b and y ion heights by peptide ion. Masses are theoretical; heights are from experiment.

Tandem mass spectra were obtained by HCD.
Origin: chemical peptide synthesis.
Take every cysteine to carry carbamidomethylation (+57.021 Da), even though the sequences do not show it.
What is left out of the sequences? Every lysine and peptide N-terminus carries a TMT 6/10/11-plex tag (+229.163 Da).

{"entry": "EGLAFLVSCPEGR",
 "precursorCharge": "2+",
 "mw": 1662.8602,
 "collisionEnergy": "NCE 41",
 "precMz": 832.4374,
 "moz": [175.1190, 232.1404, 359.2128, 416.2343, 458.2358, 459.2291, 529.3184, 600.3555, 618.2664, 705.2985, 747.4238, 804.3669, 860.5079, 917.4509, 959.5764, 1046.6084, 1064.5193, 1135.5564, 1248.6405, 1305.6620, 1489.7559],
 "RelativeIntensity": [36, 67, 43, 52, 33, 2, 63, 84, 17, 20, 100, 18, 63, 12, 22, 7, 22, 23, 6, 35, 7],
 "annotation": ["y1", "y2", "b1", "b2", "y4", "y8^2+", "b3", "b4", "y5", "y6", "b5", "y7", "b6", "y8", "b7", "b8", "y9", "y10", "y11", "y12", "b12"]}

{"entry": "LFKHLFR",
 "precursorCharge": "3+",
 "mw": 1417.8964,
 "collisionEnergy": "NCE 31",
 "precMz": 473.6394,
 "moz": [175.1190, 322.1874, 343.2543, 424.2939, 435.2714, 465.2978, 490.3227, 492.8234, 538.8320, 549.3654, 572.3303, 622.8996, 847.5806],
 "RelativeIntensity": [98, 6, 17, 26, 5, 7, 4, 100, 28, 82, 8, 87, 1],
 "annotation": ["y1", "y2", "b1", "b3^2+", "y3", "y5^2+", "b2", "b4^2+", "y6^2+", "b5^2+", "y4", "b6^2+", "b3"]}

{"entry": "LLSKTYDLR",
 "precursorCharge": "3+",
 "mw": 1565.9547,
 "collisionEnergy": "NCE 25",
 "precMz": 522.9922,
 "moz": [175.1190, 288.2030, 640.3867, 696.9288],
 "RelativeIntensity": [2, 50, 100, 3],
 "annotation": ["y1", "y2", "b7^2+", "b8^2+"]}

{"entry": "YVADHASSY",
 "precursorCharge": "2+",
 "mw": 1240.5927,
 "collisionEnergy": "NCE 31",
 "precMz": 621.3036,
 "moz": [182.0812, 269.1132, 408.2161, 443.7346, 487.2507, 492.3019, 530.7667, 678.3660, 815.4249, 886.4620],
 "RelativeIntensity": [7, 6, 100, 44, 37, 6, 10, 79, 16, 5],
 "annotation": ["y1", "y2", "b5^2+", "b6^2+", "b7^2+", "b2", "b8^2+", "b4", "b5", "b6"]}

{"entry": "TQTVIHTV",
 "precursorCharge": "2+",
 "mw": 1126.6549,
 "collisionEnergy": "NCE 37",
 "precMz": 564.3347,
 "moz": [110.0706, 118.0863, 219.1339, 331.2179, 356.1928, 455.2714, 459.2765, 505.7953, 560.3242, 659.3926, 772.4766, 909.5355],
 "RelativeIntensity": [100, 1, 10, 4, 15, 19, 9, 12, 38, 88, 90, 1],
 "annotation": ["imm(H)", "y1", "y2", "b1", "y3", "b6^2+", "b2", "b7^2+", "b3", "b4", "b5", "b6"]}